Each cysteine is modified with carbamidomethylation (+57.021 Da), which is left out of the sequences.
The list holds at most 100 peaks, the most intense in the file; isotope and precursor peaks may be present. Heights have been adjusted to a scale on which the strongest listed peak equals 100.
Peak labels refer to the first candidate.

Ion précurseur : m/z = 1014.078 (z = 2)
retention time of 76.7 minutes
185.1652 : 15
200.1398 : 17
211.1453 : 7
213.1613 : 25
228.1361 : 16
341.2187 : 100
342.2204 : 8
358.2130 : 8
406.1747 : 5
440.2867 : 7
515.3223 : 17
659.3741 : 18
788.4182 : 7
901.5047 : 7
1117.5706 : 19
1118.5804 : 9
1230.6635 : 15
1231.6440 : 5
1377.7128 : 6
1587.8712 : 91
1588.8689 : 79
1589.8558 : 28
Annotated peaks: 515.3223 y5; 659.3741 y7 +GS; 788.4182 y8 +E; 901.5047 y9 +L; 1117.5706 y11 +SE; 1230.6635 y12 +L; 1377.7128 y13 +F; 1587.8712 y15 +PL; 213.1613 b2 +IV; 341.2187 b3 +Q; 440.2867 b4 +V; 200.1398 y2-H2O; 185.1652 a2; 211.1453 int(PL); 228.1361 int(VQ); 358.2130 int(PLF); 342.2204 b3+i; 1118.5804 y11+i; 1588.8689 y15+i
Proposed peptide: IVQVPLFLSELEGSPSLAK
Probability correct: 99%
Modifications: none | Molecular formula: C94H155N21O28 | Organism: Brucella abortus | Peptide ends: one end was not made by the enzyme | Order not fixed by the main ion series: I1-V2, P5-L6, S9-E10, G13-S14, P15-K19

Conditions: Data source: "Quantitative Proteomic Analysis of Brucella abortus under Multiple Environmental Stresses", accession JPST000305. The sample was taken from Brucella abortus. Recorded for this sample: strain: 104-M; material: cells. Digestion of the proteins employed trypsin. Acquisition instrument: Q Exactive.